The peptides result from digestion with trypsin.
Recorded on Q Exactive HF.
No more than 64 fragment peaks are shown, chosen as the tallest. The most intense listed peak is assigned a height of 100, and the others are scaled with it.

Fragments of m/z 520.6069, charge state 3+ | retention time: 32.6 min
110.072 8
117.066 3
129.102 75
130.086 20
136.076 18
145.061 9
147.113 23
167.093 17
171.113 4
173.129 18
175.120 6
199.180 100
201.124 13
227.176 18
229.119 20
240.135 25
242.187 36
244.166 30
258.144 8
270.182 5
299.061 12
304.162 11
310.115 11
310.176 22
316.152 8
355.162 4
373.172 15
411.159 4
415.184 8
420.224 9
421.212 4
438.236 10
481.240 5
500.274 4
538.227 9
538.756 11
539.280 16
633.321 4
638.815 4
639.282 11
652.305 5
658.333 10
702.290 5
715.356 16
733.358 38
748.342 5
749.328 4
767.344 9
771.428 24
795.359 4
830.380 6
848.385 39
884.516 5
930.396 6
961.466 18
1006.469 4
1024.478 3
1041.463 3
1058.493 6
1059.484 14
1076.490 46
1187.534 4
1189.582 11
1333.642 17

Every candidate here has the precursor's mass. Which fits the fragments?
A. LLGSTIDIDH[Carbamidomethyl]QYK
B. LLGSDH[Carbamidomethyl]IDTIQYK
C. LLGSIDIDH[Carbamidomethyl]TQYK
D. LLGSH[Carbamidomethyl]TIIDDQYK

C
Ion matches (b and y): 7 for A, 7 for B, 14 for C and 7 for D.

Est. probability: 0.90
Peak annotations: 110.072 is Imm-H, 117.066 is int. GS-CO, 129.102 is y1-H2O, 130.086 is y1-NH3, 136.076 is Imm-Y, 145.061 is int. GS, 147.113 is y1, 171.113 is int. LG, 173.129 is int. SI-CO, 199.180 is a2, 201.124 is int. SI, 227.176 is b2, 229.119 is int. ID, 240.135 is int. LGS-H2O, 258.144 is int. LGS, 310.115 is int. DH[Carbamidomethyl], 310.176 is y2, 316.152 is int. SID, 373.172 is int. GSID, 411.159 is int. DH[Carbamidomethyl]T, 420.224 is y3-H2O, 421.212 is y3-NH3, 438.236 is y3, 481.240 is y7 2+, 538.227 is int. DIDH[Carbamidomethyl], 538.756 is y8 2+, 539.280 is y4, 638.815 is y10 2+, 715.356 is y5-H2O, 733.358 is y5, 830.380 is y6-H2O, 848.385 is y6, 961.466 is y7, 1058.493 is y8-H2O, 1059.484 is y8-NH3, 1076.490 is y8, 1189.582 is y9, 1333.642 is y11